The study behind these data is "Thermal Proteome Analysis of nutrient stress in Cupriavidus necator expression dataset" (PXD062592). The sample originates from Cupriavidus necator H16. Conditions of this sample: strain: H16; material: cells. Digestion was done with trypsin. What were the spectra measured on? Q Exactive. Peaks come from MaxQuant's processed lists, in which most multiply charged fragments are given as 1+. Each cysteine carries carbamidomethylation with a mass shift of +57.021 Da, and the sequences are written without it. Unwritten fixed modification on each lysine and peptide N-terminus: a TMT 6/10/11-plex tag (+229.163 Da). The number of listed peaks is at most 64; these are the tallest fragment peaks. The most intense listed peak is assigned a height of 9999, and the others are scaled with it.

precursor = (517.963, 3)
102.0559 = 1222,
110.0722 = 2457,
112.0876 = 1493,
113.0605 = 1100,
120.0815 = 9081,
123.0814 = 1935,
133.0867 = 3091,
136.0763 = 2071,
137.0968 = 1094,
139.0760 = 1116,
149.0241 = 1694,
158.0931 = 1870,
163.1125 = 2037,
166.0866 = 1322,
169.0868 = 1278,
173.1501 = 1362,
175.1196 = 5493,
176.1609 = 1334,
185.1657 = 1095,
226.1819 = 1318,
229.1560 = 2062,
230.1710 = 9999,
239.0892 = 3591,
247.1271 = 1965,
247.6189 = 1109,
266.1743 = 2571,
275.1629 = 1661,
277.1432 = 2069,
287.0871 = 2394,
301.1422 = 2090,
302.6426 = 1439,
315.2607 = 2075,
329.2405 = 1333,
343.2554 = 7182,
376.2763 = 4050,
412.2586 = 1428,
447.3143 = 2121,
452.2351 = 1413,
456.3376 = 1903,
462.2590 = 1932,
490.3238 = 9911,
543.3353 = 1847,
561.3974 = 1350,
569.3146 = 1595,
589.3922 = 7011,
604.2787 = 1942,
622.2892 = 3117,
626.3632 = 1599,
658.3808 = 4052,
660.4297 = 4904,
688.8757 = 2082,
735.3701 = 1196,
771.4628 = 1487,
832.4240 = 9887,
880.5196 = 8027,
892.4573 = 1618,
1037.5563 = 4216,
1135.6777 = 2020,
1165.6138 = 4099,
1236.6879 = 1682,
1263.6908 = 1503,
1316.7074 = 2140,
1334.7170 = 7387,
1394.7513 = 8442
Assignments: y1 +R = 175.1196; y7 = 892.4573; b1 +I = 343.2554; b2 +F = 490.3238; b3 +V = 589.3922; b4 +A = 660.4297; b7 +PIE(ca) = 1037.5563; b8 +Q = 1165.6138; y1-NH3 = 158.0931; a1 = 315.2607; a3 = 561.3974; imm R-NH3 = 112.0876; imm F = 120.0815; cleaved tag = 230.1710
Putative peptide: IFVAPIEQVIR and a calcium ion in place of two protons (+37.947 Da), position not fixed by the fragments
Assignment confidence: 90%
Taxon: Cupriavidus necator
Precursor neutral mass: 1550.867 Da